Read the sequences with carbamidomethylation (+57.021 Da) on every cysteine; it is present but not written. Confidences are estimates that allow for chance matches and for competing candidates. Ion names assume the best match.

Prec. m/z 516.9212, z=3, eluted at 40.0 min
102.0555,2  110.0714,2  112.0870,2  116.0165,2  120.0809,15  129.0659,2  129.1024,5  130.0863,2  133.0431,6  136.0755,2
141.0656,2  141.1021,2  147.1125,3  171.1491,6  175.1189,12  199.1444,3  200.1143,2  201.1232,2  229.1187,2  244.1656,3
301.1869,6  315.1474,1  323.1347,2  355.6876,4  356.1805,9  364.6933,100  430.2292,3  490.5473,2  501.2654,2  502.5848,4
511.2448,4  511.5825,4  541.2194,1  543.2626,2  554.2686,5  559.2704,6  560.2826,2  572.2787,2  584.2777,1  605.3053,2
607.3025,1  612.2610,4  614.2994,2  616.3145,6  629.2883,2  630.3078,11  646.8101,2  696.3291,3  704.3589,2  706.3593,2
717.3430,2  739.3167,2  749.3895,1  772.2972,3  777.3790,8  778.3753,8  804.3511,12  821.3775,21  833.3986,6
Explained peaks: [(175.1189, "y1"), (560.2826, "y4"), (364.6933, "y6^2"), (200.1143, "b1"), (605.3053, "b4"), (706.3593, "b5"), (821.3775, "b6"), (630.3078, "b10^2"), (543.2626, "y4-17"), (614.2994, "y5-17"), (355.6876, "y6-18^2"), (356.1805, "y6-17^2"), (804.3511, "b6-17"), (511.2448, "precursor-17^3"), (554.2686, "int(PANRD)"), (102.0555, "imm. E"), (112.0870, "imm. R-17"), (136.0755, "imm. Y"), (511.5825, "precursor-17^3+i")]
ID: [Carbamyl]-RYIETDPANRDR - strong, 85%; else something unlisted - very weak, 15%
Mods: carbamylation on the N-terminus
Molecular formula: C63H101N23O23
Precursor error: -1.5 ppm
Matched intensity: 59%
Observed mass: 1547.742 Da

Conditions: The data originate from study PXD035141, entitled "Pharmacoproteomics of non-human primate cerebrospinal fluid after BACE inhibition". Sample organism: Macaca mulatta. Pharmacoproteomics of rhesus macaque cerebrospinal fluid after a single oral dose of the BACE inhibitor MBI-4 or vehicle, to find in vivo BACE1 substrates. CSF was sampled before dosing and at 12 and 24 h after dosing, with three animals per dose level. Conditions of this sample: material: cerebrospinal fluid. Proteins were cut into peptides with trypsin. The measurements used Q Exactive as the mass spectrometer and HCD for fragmentation.